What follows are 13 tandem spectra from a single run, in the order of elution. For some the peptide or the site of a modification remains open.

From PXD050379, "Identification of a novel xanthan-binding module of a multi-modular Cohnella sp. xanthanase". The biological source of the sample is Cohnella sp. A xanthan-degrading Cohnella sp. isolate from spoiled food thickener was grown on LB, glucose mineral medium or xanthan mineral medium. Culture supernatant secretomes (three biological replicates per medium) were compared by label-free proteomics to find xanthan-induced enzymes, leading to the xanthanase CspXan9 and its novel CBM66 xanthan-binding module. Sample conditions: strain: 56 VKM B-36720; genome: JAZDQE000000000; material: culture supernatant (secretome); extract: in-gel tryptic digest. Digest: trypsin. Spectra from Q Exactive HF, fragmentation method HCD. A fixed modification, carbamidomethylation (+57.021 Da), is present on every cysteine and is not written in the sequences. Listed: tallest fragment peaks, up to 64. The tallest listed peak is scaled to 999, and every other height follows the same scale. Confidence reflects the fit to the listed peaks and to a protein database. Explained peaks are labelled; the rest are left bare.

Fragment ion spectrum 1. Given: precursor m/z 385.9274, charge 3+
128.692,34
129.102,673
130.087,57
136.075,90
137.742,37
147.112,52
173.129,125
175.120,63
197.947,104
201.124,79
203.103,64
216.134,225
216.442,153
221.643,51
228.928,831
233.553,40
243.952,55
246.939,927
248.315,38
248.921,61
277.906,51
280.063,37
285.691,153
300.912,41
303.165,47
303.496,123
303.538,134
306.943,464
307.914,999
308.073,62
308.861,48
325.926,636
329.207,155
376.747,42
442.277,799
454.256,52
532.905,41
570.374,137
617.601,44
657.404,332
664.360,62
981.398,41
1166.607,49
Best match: no confident match

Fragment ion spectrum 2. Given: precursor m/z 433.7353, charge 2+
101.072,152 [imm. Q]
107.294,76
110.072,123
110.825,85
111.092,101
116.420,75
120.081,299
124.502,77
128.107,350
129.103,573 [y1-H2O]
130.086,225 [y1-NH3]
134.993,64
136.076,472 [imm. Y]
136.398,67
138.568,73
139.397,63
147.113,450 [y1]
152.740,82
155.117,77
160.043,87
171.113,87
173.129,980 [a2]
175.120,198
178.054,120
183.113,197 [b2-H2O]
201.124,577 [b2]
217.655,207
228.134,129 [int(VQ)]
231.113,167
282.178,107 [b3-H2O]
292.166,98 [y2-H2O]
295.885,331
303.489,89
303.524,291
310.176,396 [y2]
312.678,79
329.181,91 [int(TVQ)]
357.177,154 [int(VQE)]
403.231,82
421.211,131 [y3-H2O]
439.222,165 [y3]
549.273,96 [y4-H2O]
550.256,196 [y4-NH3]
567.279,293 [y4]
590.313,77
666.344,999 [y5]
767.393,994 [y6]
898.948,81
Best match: VTVQEYK (0.99)

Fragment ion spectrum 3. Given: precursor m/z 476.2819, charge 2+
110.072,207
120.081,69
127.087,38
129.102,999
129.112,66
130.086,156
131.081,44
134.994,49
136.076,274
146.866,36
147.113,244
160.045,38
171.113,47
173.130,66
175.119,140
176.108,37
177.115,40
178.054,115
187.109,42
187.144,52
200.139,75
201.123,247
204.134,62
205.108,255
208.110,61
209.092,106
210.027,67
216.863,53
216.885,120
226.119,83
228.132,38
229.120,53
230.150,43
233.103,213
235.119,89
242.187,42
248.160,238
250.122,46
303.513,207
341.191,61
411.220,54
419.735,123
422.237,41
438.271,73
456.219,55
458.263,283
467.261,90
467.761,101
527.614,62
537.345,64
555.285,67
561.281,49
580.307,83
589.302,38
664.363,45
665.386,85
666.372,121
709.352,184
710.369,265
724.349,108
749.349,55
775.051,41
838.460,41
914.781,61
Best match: unidentified

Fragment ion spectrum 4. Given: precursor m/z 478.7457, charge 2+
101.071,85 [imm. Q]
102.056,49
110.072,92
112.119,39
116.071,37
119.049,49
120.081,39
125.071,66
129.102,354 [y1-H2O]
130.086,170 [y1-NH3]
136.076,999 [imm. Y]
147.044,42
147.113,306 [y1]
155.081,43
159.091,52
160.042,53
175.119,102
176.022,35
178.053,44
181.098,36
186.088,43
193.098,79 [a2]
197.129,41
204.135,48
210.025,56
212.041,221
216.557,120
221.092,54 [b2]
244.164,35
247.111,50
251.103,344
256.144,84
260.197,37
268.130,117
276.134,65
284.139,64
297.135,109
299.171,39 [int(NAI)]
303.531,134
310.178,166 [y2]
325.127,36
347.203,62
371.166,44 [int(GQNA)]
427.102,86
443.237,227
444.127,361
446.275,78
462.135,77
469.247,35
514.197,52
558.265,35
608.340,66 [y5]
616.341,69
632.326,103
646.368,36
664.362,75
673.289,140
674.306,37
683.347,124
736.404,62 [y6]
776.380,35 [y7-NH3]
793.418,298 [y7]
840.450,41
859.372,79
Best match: YGQNAIYK (0.85)

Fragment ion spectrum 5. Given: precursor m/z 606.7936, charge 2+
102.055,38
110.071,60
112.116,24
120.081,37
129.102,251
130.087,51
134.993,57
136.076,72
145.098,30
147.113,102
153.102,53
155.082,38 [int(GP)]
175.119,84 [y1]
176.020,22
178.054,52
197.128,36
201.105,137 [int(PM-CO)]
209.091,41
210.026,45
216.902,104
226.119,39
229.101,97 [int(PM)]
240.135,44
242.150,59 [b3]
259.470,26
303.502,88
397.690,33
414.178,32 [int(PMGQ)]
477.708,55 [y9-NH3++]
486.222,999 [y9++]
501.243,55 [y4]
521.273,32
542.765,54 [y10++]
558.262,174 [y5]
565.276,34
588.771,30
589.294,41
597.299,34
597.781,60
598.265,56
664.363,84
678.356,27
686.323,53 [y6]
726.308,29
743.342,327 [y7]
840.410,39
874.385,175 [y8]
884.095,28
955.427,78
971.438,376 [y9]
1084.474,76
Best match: AGLPMGQGPNDR (0.99)

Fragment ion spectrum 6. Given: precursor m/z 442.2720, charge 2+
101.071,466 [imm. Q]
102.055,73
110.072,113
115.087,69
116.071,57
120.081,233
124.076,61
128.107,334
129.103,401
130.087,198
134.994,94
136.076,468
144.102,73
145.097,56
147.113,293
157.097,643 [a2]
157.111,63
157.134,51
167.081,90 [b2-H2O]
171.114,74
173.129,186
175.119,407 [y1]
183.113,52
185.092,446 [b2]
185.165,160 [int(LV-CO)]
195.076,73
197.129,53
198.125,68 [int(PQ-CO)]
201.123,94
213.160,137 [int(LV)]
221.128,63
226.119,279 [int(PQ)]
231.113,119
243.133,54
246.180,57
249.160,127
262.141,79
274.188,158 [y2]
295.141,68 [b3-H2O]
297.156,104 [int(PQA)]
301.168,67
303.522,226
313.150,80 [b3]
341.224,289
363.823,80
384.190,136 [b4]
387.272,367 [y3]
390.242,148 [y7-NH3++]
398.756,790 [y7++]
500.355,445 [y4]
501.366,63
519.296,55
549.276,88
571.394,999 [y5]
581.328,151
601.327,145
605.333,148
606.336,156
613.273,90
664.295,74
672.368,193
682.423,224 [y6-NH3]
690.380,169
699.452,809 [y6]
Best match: SPQAILVR (0.99)

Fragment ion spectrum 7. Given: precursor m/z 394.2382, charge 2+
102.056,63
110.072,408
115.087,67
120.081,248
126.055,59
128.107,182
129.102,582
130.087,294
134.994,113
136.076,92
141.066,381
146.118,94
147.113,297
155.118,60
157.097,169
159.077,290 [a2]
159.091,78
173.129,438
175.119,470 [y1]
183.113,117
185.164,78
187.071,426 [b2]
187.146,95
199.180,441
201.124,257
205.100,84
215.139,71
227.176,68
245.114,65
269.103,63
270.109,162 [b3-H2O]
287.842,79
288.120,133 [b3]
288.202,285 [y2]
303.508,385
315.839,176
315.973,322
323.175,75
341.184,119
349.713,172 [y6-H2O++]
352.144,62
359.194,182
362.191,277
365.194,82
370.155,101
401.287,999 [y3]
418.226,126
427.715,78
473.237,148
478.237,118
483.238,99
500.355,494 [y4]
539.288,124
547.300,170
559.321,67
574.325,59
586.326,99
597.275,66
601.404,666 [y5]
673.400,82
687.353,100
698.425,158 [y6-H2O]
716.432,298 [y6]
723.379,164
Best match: ADTVLLR (0.95)

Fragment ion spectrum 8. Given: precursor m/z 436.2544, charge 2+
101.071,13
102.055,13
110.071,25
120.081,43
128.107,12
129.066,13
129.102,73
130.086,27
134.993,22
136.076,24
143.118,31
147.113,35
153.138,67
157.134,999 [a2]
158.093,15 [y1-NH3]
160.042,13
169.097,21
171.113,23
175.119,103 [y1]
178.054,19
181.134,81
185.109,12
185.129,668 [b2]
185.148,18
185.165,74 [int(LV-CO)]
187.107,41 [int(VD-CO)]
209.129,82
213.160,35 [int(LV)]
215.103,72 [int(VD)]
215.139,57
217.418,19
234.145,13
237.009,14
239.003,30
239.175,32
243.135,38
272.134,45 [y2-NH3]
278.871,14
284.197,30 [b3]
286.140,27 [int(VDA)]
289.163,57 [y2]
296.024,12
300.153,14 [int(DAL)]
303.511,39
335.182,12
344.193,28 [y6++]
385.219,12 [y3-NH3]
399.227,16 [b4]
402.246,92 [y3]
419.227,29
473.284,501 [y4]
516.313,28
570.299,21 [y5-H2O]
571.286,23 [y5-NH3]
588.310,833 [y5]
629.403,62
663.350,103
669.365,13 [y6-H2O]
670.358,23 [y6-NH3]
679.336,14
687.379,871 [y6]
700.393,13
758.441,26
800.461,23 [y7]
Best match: ALVDALNR (0.98)

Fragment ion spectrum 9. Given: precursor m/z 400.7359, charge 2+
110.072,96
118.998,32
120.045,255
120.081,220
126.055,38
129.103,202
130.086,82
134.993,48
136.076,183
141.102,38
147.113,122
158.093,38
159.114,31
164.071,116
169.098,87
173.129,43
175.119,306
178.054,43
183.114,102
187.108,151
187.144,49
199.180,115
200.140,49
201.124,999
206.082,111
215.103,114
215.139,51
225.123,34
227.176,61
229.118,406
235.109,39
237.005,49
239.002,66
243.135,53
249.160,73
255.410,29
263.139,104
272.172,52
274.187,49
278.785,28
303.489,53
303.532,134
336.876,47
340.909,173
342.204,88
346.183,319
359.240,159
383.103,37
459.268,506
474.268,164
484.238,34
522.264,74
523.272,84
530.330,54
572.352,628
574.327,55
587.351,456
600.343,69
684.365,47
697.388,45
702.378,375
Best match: no reliable match

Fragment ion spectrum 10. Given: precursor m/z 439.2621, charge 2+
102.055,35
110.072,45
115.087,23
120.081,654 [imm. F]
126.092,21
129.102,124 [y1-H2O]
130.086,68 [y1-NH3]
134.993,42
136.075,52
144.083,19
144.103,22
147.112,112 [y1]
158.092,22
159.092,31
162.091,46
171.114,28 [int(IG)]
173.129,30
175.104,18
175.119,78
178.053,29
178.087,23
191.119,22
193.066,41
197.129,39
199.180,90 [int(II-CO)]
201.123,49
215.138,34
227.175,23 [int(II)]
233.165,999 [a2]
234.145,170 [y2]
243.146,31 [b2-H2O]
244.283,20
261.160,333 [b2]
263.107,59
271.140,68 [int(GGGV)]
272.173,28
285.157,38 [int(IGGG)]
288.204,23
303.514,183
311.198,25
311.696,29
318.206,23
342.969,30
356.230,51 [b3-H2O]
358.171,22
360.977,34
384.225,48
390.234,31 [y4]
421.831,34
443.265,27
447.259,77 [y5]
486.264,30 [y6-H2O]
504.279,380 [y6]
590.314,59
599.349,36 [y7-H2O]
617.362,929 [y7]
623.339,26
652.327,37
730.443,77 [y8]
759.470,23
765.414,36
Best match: FIIGGGVSK (0.98)

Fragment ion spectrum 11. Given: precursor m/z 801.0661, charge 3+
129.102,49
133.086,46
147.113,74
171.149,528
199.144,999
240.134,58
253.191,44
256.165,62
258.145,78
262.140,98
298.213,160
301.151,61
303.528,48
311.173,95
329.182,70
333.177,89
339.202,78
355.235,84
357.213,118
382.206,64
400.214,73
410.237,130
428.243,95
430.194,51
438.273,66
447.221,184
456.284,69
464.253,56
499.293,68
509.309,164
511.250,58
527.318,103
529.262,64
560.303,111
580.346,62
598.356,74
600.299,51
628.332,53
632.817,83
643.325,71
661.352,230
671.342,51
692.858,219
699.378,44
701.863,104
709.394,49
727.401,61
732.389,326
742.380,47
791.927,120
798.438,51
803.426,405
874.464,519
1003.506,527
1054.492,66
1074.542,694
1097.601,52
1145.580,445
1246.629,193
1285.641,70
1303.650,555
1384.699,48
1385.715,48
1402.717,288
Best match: none found

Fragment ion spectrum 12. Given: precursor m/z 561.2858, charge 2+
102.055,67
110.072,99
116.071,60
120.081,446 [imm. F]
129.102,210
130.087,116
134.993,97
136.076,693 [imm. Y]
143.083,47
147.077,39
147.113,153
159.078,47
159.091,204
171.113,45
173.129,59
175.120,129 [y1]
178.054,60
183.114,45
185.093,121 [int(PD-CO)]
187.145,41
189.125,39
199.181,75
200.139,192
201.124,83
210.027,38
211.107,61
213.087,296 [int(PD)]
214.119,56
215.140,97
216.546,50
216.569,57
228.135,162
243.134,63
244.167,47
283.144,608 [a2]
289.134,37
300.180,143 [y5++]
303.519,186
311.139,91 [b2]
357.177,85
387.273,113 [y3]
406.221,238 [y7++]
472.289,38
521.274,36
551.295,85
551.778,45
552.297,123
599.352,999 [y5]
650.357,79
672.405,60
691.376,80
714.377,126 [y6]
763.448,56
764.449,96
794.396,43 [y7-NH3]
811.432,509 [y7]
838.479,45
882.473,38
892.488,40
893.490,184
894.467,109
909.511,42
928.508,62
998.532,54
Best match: YFPDPDLVR (0.80)
Probable co-eluting peptide: NLELVGVGYR (2+), giving 228.135 [b2]; 357.177 [b3]; 551.295 [y5]; 763.448 [y7]; 892.488 [y8]

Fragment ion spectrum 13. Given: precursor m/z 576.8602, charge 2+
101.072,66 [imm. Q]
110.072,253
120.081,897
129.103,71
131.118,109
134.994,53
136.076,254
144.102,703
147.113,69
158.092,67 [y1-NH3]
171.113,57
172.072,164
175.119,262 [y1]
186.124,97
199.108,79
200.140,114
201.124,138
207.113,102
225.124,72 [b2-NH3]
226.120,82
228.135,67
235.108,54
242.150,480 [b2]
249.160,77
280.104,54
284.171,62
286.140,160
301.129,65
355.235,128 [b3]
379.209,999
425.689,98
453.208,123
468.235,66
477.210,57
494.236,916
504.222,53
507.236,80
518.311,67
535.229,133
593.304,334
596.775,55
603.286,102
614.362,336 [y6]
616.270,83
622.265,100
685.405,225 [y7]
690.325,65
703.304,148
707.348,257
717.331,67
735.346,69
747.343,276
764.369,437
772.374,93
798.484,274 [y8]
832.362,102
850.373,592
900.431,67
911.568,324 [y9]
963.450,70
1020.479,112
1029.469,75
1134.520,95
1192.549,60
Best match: LQILAPVVSGR (0.90)